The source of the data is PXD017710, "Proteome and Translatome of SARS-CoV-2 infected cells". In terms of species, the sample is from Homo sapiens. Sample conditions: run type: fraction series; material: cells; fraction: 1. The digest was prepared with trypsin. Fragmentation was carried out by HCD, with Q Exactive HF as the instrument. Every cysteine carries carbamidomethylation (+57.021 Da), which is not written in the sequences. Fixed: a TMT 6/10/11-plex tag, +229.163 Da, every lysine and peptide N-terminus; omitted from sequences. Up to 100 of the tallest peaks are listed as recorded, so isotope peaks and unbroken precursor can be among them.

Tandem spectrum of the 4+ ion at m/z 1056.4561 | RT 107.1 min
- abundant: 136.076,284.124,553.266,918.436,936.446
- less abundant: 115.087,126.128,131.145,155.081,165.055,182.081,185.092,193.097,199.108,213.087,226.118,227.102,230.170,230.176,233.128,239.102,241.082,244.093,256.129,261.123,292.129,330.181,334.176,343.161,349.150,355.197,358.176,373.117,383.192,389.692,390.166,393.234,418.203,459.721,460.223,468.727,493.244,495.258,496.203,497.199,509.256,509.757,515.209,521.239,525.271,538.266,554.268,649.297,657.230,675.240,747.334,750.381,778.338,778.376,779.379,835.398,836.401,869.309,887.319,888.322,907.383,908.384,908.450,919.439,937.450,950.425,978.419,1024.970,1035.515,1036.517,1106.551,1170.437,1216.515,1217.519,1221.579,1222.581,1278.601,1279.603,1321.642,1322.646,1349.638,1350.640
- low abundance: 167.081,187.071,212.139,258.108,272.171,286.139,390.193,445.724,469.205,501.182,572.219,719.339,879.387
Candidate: YCPQGTVADGAPSGTGDCPDPGEVPEYPPYYQEEAGY 90%
PTMs: only the fixed ones
Precursor error: +0.4 ppm
Matched intensity: 63%
Source protein: Calponin-2 (CNN2, Q99439)
Species: Homo sapiens
Order not fixed by the main ion series: P3-Q4, P12-Y27, P28-A35
Fragment assignments:
- y1+, 182.08
- y2+, 239.10
- y10+, 1216.52
- b1+, 393.23
- b2+, 553.27
- b4+, 778.38
- b5+, 835.40
- b6+, 936.45
- b7+, 1035.52
- b8+, 1106.55
- b9+, 1221.58
- b10+, 1278.60
- b11+, 1349.64
- y3-H2O+, 292.13
- b6-H2O+, 918.44
- a2+, 525.27
- a4+, 750.38
- a6+, 908.45
- a11+, 1321.64
- internal GAP, 226.12
- internal ADG, 244.09
- internal APS, 256.13
- internal EAG, 258.11
- internal PGE, 284.12
- internal VAD, 286.14
- internal VADG, 343.16
- internal YPP, 358.18
- internal DCP, 373.12
- internal PGEV, 383.19
- internal PEY, 390.17
- internal PDPGE, 496.20
- internal PSGTGD, 515.21
- internal YPPY, 521.24
- internal PPYYQ, 649.30
- internal PEYPPY, 747.33
- internal PPYYQE, 778.34
- Imm-Y, 136.08
- intact tag, 230.17
- tag reporter, 126.13
- tag reporter, 131.15
- b2+ isotope, 554.27
- b4+ isotope, 779.38
- b5+ isotope, 836.40
- b6-H2O+ isotope, 919.44
- b6+ isotope, 937.45
- b7+ isotope, 1036.52
- y10+ isotope, 1217.52
- b9+ isotope, 1222.58
- b10+ isotope, 1279.60
- a11+ isotope, 1322.65
- b11+ isotope, 1350.64